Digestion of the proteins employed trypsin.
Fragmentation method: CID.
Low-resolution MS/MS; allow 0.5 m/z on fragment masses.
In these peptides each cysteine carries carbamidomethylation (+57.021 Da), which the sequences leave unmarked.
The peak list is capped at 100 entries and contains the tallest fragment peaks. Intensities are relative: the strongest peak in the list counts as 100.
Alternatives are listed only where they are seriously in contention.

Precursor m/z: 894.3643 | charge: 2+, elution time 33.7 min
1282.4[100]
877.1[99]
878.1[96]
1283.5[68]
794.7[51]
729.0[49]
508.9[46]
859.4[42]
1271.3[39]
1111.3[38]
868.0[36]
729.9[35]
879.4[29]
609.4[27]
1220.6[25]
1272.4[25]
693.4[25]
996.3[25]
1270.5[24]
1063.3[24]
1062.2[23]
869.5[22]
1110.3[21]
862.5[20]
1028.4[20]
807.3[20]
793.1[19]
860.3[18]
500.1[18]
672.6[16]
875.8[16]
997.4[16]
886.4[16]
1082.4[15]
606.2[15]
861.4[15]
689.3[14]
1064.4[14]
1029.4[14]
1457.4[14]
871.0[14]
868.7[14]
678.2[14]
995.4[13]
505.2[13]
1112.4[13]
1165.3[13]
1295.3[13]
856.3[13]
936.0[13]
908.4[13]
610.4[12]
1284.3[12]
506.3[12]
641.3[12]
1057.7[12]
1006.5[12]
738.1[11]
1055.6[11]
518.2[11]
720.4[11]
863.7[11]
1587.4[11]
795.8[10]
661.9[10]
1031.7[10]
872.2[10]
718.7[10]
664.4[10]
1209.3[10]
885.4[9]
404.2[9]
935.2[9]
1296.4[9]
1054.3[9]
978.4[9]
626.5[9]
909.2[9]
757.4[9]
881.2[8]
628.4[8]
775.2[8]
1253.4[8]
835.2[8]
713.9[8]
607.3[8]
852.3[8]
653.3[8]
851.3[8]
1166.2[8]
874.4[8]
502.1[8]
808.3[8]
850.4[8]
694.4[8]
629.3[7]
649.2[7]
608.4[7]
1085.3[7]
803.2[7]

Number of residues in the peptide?
It contains 16 residues.

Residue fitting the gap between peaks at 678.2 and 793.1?
For a gap of 114.9, the match is aspartate (D), with residue mass 115.0.

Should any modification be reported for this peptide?
No, nothing to report.

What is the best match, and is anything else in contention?
EAMWCDSTNSTTEAGK, confident

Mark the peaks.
{"y4": 404.2, "b4-H2O": 500.1, "y5": 505.2, "b4": 518.2, "y6": 606.2, "b5": 678.2, "y7": 693.4, "y7 13C": 694.4, "y13(2+)": 729.0, "b6-H2O": 775.2, "b6": 793.1, "y14(2+)": 794.7, "y8": 807.3, "y8 13C": 808.3, "a7": 852.3, "p-H2O(2+)": 885.4, "y9": 908.4, "y9 13C": 909.2, "y10-NH3": 978.4, "y10": 995.4, "y11": 1110.3, "b10-NH3": 1165.3, "b10-NH3 13C": 1166.2, "y12": 1270.5}

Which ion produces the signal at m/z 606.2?
The m/z 606.2 peak is y6, meaning the last 6 residues (TTEAGK), charge 1+.

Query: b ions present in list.
b4, b5 and b6.

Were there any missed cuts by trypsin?
Zero missed sites.

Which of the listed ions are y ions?
y4, y5, y6, y7, y8, y9, y10, y11, y12, y13 and y14.